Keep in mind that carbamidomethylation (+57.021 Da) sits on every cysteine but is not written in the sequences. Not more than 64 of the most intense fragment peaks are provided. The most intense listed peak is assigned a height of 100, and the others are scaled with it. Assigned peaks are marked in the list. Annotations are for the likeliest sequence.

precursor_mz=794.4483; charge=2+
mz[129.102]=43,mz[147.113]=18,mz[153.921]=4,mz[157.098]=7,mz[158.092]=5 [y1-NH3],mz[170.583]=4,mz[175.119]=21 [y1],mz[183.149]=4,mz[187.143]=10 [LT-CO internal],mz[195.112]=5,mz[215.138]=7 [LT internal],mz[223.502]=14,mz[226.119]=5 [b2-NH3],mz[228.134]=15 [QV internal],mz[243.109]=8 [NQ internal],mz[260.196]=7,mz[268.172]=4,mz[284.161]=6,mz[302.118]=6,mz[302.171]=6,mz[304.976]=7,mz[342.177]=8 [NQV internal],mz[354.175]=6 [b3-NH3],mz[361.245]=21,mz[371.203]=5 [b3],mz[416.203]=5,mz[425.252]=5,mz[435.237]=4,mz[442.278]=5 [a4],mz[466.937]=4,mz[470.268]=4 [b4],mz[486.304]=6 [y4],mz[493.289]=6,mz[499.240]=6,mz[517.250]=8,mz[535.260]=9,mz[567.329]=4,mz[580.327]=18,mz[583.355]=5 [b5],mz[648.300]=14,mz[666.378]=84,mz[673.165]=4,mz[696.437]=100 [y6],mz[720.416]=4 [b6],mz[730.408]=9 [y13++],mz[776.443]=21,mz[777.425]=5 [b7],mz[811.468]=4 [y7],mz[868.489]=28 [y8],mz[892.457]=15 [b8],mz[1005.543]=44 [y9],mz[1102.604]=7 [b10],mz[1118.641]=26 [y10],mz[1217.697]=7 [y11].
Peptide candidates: {"KNQVLHGDPLPLTR": "near certain, 99%"}
PTMs: none
Formula: C70H118N22O20
Calculated monoisotopic mass: 1586.8893 Da
Precursor error: -4.5 ppm
From protein: WD repeat and HMG-box DNA-binding protein 1 (Wdhd1, P59328)
Protein positions: 603-616
Stretches of unproven order: N2-Q3, P9-L10, P11-T13

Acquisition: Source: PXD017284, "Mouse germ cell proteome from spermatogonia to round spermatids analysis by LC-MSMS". The sample was sourced from Mus musculus. The sample: material: male germ cells; fraction: fraction 4. Digestion protease: trypsin. Setup: Q Exactive HF, HCD.